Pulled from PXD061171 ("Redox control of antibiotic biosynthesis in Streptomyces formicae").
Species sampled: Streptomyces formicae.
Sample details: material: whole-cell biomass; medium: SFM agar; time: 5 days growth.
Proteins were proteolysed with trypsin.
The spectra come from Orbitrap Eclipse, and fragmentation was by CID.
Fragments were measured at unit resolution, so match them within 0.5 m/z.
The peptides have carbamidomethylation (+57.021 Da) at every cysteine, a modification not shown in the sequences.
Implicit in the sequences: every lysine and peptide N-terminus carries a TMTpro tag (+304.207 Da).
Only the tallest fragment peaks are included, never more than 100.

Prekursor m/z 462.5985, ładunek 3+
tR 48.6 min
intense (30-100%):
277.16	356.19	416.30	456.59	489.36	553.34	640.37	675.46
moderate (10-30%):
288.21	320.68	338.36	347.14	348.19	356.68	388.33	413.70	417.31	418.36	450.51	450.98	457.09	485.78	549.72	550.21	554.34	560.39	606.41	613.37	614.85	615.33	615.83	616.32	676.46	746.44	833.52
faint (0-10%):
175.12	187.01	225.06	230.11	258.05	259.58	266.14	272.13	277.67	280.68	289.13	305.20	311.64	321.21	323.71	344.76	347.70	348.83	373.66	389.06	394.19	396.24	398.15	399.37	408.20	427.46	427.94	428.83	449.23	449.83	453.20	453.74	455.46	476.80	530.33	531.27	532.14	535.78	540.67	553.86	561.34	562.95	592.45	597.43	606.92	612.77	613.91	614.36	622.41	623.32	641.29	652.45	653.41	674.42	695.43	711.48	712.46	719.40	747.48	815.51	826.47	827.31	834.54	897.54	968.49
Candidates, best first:
- LAADASHQLR - 0.99
Mods: only the fixed ones
Elemental formula: C53[13C]7H101N17[15N]2O18
Bonds covered: 9 of 9
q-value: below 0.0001
Residues whose order the peaks leave open: none
Explained peaks: 175.12 = y1; 288.21 = y2; 416.30 = y3; 553.34 = y4; 277.16 = y4++; 640.37 = y5; 320.68 = y5++; 711.48 = y6; 356.19 = y6++; 826.47 = y7; 413.70 = y7++; 897.54 = y8; 449.23 = y8++; 968.49 = y9; 418.36 = b1; 489.36 = b2; 560.39 = b3; 675.46 = b4; 746.44 = b5; 833.52 = b6; 485.78 = b7++; 549.72 = b8++; 606.41 = b9++; 815.51 = b6-H2O; 456.59 = parent-H2O+++; 561.34 = b3 iso1; 641.29 = y5 iso1; 676.46 = b4 iso1; 712.46 = y6 iso1; 747.48 = b5 iso1; 827.31 = y7 iso1; 834.54 = b6 iso1